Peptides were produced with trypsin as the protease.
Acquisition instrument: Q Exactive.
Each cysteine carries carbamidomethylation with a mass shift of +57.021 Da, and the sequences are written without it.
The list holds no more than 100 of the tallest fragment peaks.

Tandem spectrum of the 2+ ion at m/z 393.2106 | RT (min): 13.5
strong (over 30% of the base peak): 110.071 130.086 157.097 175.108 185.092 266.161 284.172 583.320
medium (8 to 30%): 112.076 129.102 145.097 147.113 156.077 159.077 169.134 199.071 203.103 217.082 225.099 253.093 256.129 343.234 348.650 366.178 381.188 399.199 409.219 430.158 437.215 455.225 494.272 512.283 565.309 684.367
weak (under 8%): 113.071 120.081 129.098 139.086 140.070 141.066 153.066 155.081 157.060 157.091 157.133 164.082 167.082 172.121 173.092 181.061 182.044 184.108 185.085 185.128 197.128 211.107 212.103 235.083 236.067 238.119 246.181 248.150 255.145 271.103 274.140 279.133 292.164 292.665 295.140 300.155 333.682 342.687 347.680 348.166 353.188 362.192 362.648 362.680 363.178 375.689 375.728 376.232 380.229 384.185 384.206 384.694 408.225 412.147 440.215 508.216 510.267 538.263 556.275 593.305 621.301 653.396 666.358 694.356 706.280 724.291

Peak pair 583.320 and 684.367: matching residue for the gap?
Observed difference: 101.047. Matching residue: threonine (T). Residue mass: 101.048.

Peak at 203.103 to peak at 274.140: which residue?
The match is alanine (A): gap 71.037, residue mass 71.037.

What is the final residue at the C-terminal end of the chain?
K (lysine).

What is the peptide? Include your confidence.
TTALDHK (0.99)

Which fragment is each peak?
[(147.113, "y1"), (284.172, "y2"), (399.199, "y3"), (512.283, "y4"), (583.320, "y5"), (292.164, "y5(2+)"), (684.367, "y6"), (342.687, "y6(2+)"), (203.103, "b2"), (274.140, "b3"), (129.102, "y1-18"), (130.086, "y1-17"), (266.161, "y2-18"), (381.188, "y3-18"), (494.272, "y4-18"), (565.309, "y5-18"), (666.358, "y6-18"), (333.682, "y6-18(2+)"), (185.092, "b2-18"), (256.129, "b3-18"), (621.301, "b6-18"), (175.108, "a2"), (384.206, "precursor-18(2+)"), (384.694, "precursor-17(2+)"), (145.097, "int. TA-28"), (155.081, "int. TA-18"), (157.133, "int. AL-28"), (173.092, "int. TA"), (185.128, "int. AL"), (225.099, "int. DH-28"), (253.093, "int. DH"), (300.155, "int. ALD"), (366.178, "int. LDH"), (437.215, "int. ALDH"), (110.071, "immonium H")]

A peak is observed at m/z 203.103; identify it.
m/z 203.103 is labelled b2, which refers to the first 2 residues (TT), charge 1+.

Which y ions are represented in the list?
y1, y2, y3, y4, y5 and y6.